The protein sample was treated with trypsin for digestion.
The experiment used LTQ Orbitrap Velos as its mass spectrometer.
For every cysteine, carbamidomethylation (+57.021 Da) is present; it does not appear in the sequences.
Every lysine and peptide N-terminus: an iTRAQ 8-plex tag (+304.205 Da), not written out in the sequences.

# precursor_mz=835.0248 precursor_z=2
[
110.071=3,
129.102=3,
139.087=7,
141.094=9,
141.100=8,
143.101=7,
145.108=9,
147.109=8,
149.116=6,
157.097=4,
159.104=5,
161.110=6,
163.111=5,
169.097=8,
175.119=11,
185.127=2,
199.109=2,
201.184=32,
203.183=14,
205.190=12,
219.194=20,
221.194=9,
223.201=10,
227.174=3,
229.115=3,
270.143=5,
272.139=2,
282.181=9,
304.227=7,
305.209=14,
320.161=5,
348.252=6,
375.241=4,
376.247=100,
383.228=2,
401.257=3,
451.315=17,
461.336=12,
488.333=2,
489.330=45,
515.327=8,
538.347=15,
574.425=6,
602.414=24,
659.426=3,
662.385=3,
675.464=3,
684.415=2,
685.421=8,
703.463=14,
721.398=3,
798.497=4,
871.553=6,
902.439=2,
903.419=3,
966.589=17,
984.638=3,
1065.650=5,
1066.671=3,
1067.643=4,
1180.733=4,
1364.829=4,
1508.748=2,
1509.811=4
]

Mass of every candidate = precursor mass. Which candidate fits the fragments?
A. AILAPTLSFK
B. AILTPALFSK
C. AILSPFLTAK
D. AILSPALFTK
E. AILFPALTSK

B. Count of matched b and y ions: 10 for A, 13 for B, 6 for C, 6 for D and 7 for E.

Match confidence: almost certain, 99%
Fragment assignments: 141.100 is internal PA-CO | 169.097 is internal PA | 185.127 is internal AL | 199.109 is internal TP | 227.174 is internal IL | 270.143 is internal TPA | 282.181 is internal PAL | 305.209 is intact tag | 348.252 is a1 | 376.247 is b1 | 383.228 is internal LTPA | 451.315 is y1 | 461.336 is a2 | 489.330 is b2 | 538.347 is y2 | 574.425 is a3 | 602.414 is b3 | 675.464 is a4 | 685.421 is y3 | 703.463 is b4 | 798.497 is y4 | 871.553 is b6 | 966.589 is y6 | 984.638 is b7 | 1067.643 is y7 | 1180.733 is y8